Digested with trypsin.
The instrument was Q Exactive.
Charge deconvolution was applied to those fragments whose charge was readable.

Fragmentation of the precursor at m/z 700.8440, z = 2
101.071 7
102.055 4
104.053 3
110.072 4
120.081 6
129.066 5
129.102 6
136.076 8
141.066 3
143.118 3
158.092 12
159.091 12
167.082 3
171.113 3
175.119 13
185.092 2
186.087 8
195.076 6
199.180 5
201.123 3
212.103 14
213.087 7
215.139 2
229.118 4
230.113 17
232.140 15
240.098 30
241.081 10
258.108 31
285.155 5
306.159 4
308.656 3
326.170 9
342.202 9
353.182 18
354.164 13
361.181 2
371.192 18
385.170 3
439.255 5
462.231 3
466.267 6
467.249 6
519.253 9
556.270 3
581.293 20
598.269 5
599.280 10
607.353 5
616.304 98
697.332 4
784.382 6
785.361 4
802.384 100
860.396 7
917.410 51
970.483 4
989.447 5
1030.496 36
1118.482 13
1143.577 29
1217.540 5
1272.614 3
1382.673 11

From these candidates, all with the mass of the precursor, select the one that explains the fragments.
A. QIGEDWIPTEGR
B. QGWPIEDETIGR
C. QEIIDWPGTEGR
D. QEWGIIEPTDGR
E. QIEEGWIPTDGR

C = QEIIDWPGTEGR.

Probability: 0.99
Annotation: 802.38 [y7], 616.30 [y6], 917.41 [y8], 1030.50 [y9], 258.11 [b2], 240.10 [b2-H2O], 1143.58 [y10], 581.29 [b5-H2O], 353.18 [b3-H2O], 371.19 [b3], 230.11 [a2], 232.14 [y2], 354.16 [b3-NH3], 175.12 [y1], 159.09 [Imm-W], 158.09 [y1-NH3], 241.08 [b2-NH3], 599.28 [y6-NH3], 519.25 [y5], 342.20 [int. IID], 101.07 [a1], 467.25 [b4-NH3], 466.27 [b4-H2O], 785.36 [y7-NH3], 229.12 [int. ID], 102.06 [Imm-E], 462.23 [y4], 1272.61 [y11], 385.17 [int. PGTE], 308.66 [y6(2+)], 201.12 [int. ID-CO], 361.18 [y3]